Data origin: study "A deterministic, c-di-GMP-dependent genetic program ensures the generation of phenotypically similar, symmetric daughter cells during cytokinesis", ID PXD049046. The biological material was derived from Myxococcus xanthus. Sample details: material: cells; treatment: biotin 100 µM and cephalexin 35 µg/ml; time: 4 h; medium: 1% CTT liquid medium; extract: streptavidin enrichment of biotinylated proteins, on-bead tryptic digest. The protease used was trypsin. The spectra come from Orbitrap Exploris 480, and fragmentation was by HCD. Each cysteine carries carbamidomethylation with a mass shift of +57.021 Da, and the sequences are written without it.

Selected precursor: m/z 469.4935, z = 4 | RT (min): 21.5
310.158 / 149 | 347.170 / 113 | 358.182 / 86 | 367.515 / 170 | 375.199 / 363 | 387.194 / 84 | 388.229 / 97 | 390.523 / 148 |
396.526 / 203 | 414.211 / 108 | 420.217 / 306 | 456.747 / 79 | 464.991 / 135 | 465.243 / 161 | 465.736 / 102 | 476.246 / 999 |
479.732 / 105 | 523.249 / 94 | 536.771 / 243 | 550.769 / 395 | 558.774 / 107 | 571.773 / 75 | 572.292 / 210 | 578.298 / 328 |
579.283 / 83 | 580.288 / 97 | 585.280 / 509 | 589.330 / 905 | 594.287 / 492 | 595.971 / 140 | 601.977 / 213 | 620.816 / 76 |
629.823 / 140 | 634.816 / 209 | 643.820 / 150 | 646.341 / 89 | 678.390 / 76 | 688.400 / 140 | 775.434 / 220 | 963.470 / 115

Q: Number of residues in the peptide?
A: Number of residues: 15.

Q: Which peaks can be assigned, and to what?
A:
375.199,y3+
476.246,y4+
589.330,y5+
688.400,y6+
775.434,y7+
456.747,y8++
646.341,y11++
578.298,y13+++
601.977,y14+++
963.470,b7+
550.769,b8++
367.515,b8+++
594.287,b9++
396.526,b9+++
643.820,b10++
585.280,b9-H2O++
634.816,b10-H2O++
464.991,precursor-H2O++++
465.243,precursor-H2O++++ isotope

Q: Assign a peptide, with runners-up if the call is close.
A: AASK[+226.0776]HEIHSVLTEAR
Match probability: 0.90

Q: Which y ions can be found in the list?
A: y3, y4, y5, y6, y7, y8, y11, y13 and y14.

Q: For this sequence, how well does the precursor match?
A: The mass error is -1.0 ppm, as the calculated m/z is 469.4940.

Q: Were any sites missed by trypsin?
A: The peptide contains none.

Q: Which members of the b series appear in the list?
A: b7, b8, b9 and b10.